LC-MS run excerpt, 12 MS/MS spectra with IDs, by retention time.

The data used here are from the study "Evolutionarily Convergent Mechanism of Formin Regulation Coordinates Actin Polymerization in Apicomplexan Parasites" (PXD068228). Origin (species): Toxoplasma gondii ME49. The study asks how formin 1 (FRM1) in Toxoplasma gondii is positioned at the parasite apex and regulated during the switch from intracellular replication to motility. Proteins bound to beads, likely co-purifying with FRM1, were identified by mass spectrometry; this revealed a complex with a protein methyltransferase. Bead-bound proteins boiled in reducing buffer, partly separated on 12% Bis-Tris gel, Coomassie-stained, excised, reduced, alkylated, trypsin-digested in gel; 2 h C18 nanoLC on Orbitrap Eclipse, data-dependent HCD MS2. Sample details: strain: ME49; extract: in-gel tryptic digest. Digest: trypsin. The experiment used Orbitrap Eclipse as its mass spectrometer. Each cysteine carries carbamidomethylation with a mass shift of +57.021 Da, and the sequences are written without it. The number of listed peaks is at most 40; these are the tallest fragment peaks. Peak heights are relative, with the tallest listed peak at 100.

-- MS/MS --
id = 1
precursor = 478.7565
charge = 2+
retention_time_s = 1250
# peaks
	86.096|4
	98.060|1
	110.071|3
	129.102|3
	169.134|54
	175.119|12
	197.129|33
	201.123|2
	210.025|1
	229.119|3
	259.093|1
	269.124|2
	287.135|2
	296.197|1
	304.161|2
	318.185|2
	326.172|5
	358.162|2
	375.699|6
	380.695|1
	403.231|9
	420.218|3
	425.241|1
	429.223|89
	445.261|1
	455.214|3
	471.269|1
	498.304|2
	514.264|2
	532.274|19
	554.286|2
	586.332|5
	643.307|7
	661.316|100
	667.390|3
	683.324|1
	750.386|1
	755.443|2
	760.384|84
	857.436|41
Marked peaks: 175.119: y1+ +R, 304.161: y2+ +E, 403.231: y3+ +V, 532.274: y4+ +E, 661.316: y5+ +E, 760.384: y6+ +V, 380.695: y6++, 857.436: y7+ +P, 429.223: y7++, 197.129: b2+ +VP, 296.197: b3+ +V, 425.241: b4+ +E, 554.286: b5+ +E, 287.135: y2-NH3+, 514.264: y4-H2O+, 643.307: y5-H2O+, 420.218: y7-H2O++, 169.134: a2+, 201.123: int. VE-CO, 229.119: int. VE, 259.093: int. EE, 326.172: int. PVE, 358.162: int. VEE, 455.214: int. PVEE, 683.324: int. PVEEVE
Best candidate: VPVEEVER, 99%

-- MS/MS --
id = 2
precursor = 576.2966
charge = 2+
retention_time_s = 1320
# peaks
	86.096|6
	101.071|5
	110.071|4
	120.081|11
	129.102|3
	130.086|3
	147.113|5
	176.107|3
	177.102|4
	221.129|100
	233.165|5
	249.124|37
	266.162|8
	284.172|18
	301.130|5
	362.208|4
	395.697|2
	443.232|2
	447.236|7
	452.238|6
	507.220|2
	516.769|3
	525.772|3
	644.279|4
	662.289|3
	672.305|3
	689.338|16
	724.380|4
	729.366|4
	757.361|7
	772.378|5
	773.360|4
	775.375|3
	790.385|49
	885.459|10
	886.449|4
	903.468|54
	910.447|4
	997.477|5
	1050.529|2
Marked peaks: 147.113: y1+ +K, 284.172: y2+ +H, 447.236: y3+ +Y, 689.338: y5+ +NQ, 790.385: y6+ +T, 395.697: y6++, 903.468: y7+ +L, 452.238: y7++, 1050.529: y8+ +F, 525.772: y8++, 249.124: b2+ +TF, 362.208: b3+ +L, 129.102: y1-H2O+, 130.086: y1-NH3+, 266.162: y2-H2O+, 672.305: y5-NH3+, 772.378: y6-H2O+, 773.360: y6-NH3+, 885.459: y7-H2O+, 886.449: y7-NH3+, 443.232: y7-H2O++, 516.769: y8-H2O++, 221.129: a2+, 301.130: int. YH, 507.220: int. TNQY, 86.096: imm(L/I), 101.071: imm(Q), 110.071: imm(H), 120.081: imm(F)
Best candidate: TFLTNQYHK, 99%

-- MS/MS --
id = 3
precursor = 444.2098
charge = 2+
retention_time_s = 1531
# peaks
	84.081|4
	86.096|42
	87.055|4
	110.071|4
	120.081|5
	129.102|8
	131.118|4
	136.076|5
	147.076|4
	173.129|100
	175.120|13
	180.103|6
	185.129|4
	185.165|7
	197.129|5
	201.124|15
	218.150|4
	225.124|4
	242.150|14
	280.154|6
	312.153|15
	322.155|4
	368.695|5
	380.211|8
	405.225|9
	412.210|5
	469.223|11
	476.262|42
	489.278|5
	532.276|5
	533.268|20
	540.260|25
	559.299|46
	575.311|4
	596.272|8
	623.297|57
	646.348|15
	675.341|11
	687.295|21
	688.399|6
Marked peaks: 175.120: y1+ +R, 322.155: y2+ +M[+15.9949], 469.223: y3+ +F, 540.260: y4+ +A, 687.295: y5+ +M[+15.9949], 201.124: b2+ +SL, 405.225: y3-CH4SO+, 476.262: y4-CH4SO+, 623.297: y5-CH4SO+, 173.129: a2+, 412.210: precursor-CH4SO++, 86.096: imm(L/I), 120.081: imm(F)
Best candidate: SLM[+15.9949]AFM[+15.9949]R, 99%

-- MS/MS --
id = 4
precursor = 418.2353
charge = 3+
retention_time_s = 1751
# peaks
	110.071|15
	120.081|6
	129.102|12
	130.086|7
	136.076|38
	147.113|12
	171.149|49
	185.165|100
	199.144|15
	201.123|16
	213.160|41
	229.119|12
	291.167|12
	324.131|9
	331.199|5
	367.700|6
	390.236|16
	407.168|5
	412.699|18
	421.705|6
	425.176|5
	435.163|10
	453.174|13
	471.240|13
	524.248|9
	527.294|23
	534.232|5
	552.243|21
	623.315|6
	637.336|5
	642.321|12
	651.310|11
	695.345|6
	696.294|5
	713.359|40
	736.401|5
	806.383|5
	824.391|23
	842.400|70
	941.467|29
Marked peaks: 147.113: y1+ +K, 291.167: y3+ +GS, 390.236: y4+ +V, 527.294: y5+ +H, 642.321: y6+ +D, 713.359: y7+ +A, 842.400: y8+ +E, 421.705: y8++, 941.467: y9+ +V, 471.240: y9++, 213.160: b2+ +VL, 129.102: y1-H2O+, 130.086: y1-NH3+, 695.345: y7-H2O+, 824.391: y8-H2O+, 412.699: y8-H2O++, 185.165: a2+, 171.149: int. VV-CO, 199.144: int. VV, 201.123: int. VE-CO, 229.119: int. VE, 324.131: int. ADH, 453.174: int. EADH, 110.071: imm(H)
Best candidate: VLVVEADHVGSK, 99%

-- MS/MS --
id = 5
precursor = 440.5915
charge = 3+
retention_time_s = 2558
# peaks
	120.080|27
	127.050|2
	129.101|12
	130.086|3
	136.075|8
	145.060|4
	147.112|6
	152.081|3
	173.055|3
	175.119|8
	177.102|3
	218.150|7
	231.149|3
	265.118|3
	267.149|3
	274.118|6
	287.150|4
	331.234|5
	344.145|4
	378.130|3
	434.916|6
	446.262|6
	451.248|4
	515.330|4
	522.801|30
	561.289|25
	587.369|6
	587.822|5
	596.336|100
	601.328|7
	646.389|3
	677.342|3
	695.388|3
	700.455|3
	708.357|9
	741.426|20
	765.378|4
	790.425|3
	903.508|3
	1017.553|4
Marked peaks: 175.119: y1+ +R, 515.330: y4+ +LLN, 741.426: y6+ +PE, 522.801: y8++ +FR, 596.336: y9++ +F, 587.822: y9-NH3++, 451.248: b7-NH3++, 434.916: precursor-NH3+++, 120.080: imm(F)
Best candidate: KFFRPELLNR, 99%

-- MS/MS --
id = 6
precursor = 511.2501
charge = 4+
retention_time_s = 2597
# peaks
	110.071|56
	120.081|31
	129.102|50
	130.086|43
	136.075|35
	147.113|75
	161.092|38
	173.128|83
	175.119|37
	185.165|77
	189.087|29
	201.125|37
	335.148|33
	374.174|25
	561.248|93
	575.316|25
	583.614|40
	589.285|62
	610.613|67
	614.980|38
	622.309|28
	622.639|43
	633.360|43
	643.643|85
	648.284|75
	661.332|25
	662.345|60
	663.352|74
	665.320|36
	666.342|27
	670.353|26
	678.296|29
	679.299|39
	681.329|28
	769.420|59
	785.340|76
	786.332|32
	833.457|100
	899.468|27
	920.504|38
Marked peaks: 175.119: y1+ +R, 335.148: y2+ +C, 561.248: y4+ +PE, 648.284: y5+ +S, 785.340: y6+ +H, 610.613: y15+++, 643.643: y16+++ +V, 769.420: b7+, 185.165: a2+, 681.329: precursor+++, 110.071: imm(H)
Best candidate: LVDRVDALM[+15.9949]VEHSPECR, 99%

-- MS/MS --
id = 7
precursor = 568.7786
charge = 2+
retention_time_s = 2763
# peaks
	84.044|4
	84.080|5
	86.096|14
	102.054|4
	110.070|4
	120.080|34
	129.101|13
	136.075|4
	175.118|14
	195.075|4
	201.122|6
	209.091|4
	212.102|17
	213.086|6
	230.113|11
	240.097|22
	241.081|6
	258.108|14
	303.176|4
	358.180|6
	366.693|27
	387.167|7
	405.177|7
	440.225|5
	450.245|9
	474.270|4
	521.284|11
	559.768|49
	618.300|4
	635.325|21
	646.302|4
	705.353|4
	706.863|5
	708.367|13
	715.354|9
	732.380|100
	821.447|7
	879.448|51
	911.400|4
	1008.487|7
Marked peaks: 175.118: y1+ +R, 303.176: y2+ +Q, 450.245: y3+ +F, 521.284: y4+ +A, 635.325: y5+ +N, 732.380: y6+ +P, 366.693: y6++, 879.448: y7+ +F, 440.225: y7++, 1008.487: y8+ +E, 258.108: b2+ +QE, 405.177: b3+ +F, 618.300: y5-NH3+, 715.354: y6-NH3+, 358.180: y6-NH3++, 240.097: b2-H2O+, 241.081: b2-NH3+, 387.167: b3-H2O+, 230.113: a2+, 559.768: precursor-H2O++, 212.102: int. PN, 84.044: imm(E-H2O), 102.054: imm(E), 120.080: imm(F)
Best candidate: QEFPNAFQR, 99%

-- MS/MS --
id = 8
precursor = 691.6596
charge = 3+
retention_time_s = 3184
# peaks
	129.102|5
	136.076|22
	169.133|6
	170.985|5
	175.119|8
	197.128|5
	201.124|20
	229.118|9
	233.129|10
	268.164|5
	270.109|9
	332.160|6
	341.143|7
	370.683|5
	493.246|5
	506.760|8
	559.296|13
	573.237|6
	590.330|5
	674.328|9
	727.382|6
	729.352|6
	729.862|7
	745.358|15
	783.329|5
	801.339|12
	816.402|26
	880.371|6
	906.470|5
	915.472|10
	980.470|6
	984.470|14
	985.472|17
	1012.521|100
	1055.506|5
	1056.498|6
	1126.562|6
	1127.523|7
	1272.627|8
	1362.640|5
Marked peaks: 175.119: y1+ +R, 559.296: y4+ +QQQ, 674.328: y5+ +D, 745.358: y6+ +A, 816.402: y7+ +A, 915.472: y8+ +V, 1012.521: y9+ +P, 506.760: y9++, 1272.627: y11+ +PY, 229.118: b2+ +DL, 801.339: b9+, 783.329: b9-H2O+, 880.371: b10-H2O+, 201.124: a2+, 169.133: int. PV-CO, 197.128: int. PV, 268.164: int. PVA, 136.076: imm(Y)
Best candidate: DLGADTGGNPYPVAADQQQR, 90%
Likely co-fragmented peptide: DPGACLPYAAAPCHASASVR (3+, m/z 690.99): 270.109: b3+, 590.330: y6+, 727.382: y7+, 984.470: y9+, 1055.506: y10+

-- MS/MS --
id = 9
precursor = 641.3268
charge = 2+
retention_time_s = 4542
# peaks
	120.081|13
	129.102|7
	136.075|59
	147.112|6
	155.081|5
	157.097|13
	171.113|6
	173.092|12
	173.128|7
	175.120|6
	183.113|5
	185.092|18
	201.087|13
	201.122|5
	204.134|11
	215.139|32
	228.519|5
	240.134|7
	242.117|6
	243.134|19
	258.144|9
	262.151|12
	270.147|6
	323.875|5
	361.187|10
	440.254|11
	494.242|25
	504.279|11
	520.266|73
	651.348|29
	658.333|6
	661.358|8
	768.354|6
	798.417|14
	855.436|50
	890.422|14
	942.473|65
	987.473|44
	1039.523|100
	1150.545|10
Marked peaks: 175.120: y1+ +R, 262.151: y2+ +S, 504.279: y4+ +LE, 651.348: y5+ +F, 798.417: y6+ +F, 855.436: y7+ +G, 942.473: y8+ +S, 1039.523: y9+ +P, 520.266: y9++, 243.134: b2+ +LE, 1150.545: y10-H2O+, 215.139: a2+, 157.097: int. PS-CO, 185.092: int. PS, 120.081: imm(F)
Best candidate: LEPSGFFLESR, 99%

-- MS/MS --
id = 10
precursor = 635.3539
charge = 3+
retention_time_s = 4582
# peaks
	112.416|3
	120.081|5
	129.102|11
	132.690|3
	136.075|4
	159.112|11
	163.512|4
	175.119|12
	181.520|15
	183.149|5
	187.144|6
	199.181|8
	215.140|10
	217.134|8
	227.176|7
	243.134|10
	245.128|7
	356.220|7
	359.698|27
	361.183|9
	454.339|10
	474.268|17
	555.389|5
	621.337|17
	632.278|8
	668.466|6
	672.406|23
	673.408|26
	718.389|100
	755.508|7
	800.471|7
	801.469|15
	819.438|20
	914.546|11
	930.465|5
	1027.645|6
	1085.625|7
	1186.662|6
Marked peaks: 175.119: y1+ +R, 361.183: y3+ +GE, 474.268: y4+ +L, 621.337: y5+ +F, 718.389: y6+ +P, 359.698: y6++, 819.438: y7+ +T, 454.339: b4+, 555.389: b5+ +T, 668.466: b6+ +L, 755.508: b7+ +S, 1085.625: b10+ +SDQ, 1186.662: b11+ +T, 930.465: y8-NH3+, 187.144: int. TL-CO, 199.181: int. IL-CO, 215.140: int. TL, 217.134: int. PF-CO, 227.176: int. IL, 245.128: int. PF, 120.081: imm(F)
Best candidate: KILVTLSSDQTPFLGER, 99%

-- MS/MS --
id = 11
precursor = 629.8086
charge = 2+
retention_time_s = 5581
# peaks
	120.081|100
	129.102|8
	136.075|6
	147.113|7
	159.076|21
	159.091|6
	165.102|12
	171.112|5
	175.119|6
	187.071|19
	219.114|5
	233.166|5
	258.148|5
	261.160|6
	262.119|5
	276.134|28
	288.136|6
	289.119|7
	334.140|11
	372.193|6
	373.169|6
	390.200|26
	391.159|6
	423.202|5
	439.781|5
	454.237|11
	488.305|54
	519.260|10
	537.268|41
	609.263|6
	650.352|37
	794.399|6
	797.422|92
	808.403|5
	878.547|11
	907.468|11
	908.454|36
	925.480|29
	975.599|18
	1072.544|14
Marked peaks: 147.113: y1+ +K, 390.200: y3+ +NE, 537.268: y4+ +F, 650.352: y5+ +L, 797.422: y6+ +F, 925.480: y7+ +Q, 1072.544: y8+ +F, 187.071: b2+ +DA, 334.140: b3+ +F, 609.263: b5+ +QF, 129.102: y1-H2O+, 258.148: y2-H2O+, 372.193: y3-H2O+, 373.169: y3-NH3+, 519.260: y4-H2O+, 907.468: y7-H2O+, 908.454: y7-NH3+, 454.237: y7-H2O++, 159.076: a2+, 219.114: int. AF, 233.166: int. FL-CO, 261.160: int. FL, 262.119: int. FN, 276.134: int. FQ, 391.159: int. FNE, 423.202: int. FQF, 120.081: imm(F)
Best candidate: DAFQFLFNEK, 99%

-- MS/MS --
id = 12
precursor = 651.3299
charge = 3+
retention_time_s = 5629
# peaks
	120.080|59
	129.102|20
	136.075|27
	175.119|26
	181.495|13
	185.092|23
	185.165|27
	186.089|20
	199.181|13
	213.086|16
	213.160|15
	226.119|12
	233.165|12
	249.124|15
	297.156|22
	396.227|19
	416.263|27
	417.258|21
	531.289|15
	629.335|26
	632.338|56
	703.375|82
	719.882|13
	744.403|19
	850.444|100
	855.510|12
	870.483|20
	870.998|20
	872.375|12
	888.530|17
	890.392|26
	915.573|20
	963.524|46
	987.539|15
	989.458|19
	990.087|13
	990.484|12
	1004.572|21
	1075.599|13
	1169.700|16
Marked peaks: 175.119: y1+ +R, 416.263: y4+ +VAA, 531.289: y5+ +D, 632.338: y6+ +T, 703.375: y7+ +A, 850.444: y8+ +F, 963.524: y9+ +L, 890.392: b9+, 989.458: b10+ +V, 872.375: b9-H2O+, 249.124: a2+, 185.165: int. VL-CO, 213.160: int. VL, 226.119: int. PGA, 297.156: int. PGAA, 396.227: int. PGAAV, 120.080: imm(F)
Best candidate: EFSETPGAAVLFATDVAAR, 90%